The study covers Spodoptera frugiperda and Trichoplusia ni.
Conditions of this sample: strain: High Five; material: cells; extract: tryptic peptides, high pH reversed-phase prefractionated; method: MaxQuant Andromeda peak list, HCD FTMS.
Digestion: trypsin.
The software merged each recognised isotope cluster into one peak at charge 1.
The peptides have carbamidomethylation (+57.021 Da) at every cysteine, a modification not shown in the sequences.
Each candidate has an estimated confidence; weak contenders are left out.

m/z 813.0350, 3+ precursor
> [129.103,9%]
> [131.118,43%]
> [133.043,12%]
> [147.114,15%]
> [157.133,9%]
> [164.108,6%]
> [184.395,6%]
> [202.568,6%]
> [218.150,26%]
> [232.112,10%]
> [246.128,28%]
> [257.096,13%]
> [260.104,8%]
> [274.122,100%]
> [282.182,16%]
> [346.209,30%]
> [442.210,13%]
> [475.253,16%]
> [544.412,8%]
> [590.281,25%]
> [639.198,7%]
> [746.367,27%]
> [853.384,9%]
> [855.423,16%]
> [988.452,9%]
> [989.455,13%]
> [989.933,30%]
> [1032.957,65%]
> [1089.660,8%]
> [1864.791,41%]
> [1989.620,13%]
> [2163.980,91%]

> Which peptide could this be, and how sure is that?
LCVSLCMANRDENQGVDEGAAK, 99%

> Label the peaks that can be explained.
274.122 [b2] | 2163.980 [y20] | 1032.957 [y19 2+] | 1864.791 [y17] | 346.209 [y4] | 246.128 [a2] | 746.367 [y8] | 218.150 [y2] | 590.281 [y6] | 475.253 [y5] | 147.114 [y1] | 442.210 [b4-H2O] | 989.455 [y18 2+] | 133.043 [Imm-C(cam)] | 232.112 [internal CV-CO] | 129.103 [y1-H2O] | 260.104 [internal CV]

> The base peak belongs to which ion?
For m/z 274.122, the assignment is b2: the first 2 residues (LC), charge 1+.